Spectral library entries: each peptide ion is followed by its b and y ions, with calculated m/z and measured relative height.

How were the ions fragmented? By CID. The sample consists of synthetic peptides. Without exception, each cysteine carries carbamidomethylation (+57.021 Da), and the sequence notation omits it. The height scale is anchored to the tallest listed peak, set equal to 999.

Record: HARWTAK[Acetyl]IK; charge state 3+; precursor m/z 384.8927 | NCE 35
147.1128|70 = y1+
183.1059|30 = b3++
209.1033|40 = b2+
251.1734|10 = y4++
260.1969|40 = y2+
301.6972|10 = y5++
326.6693|60 = b5++
362.1879|30 = b6++
365.2044|90 = b3+
430.3024|70 = y3+
447.2407|999 = b7++
472.7874|110 = y7++
501.3395|110 = y4+
503.7827|260 = b8++
508.3060|949 = y8++
602.3872|30 = y5+
723.3685|40 = b6+
788.4665|20 = y6+
893.4741|70 = b7+

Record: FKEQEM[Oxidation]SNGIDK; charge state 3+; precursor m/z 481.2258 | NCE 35
147.1128|171 = y1+
262.1397|243 = y2+
267.1396|29 = b4++
273.6477|29 = y5++
276.1707|357 = b2+
317.1638|71 = y6++
331.6609|157 = b5++
375.2238|100 = y3+
390.6815|371 = y7++
405.2133|628 = b3+
432.2453|571 = y4+
448.6945|243 = b7++
455.2028|200 = y8++
505.7160|100 = b8++
519.2321|86 = y9++
533.2719|185 = b4+
534.2267|157 = b9++
546.2882|314 = y5+
583.7534|214 = y10++
590.7688|71 = b10++
633.3203|970 = y6+
648.2823|999 = b11++
662.3144|243 = b5+
780.3557|200 = y7+
809.3498|43 = b6+
896.3818|29 = b7+
909.3982|29 = y8+

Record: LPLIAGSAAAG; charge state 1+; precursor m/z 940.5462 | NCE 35
324.2282|20 = b3+
437.3122|20 = b4+
504.2412|60 = y7+
508.3493|80 = b5+
565.3708|40 = b6+
617.3253|30 = y8+
652.4028|50 = b7+
723.4399|300 = b8+
794.4771|589 = b9+
827.4622|20 = y10+
865.5142|999 = b10+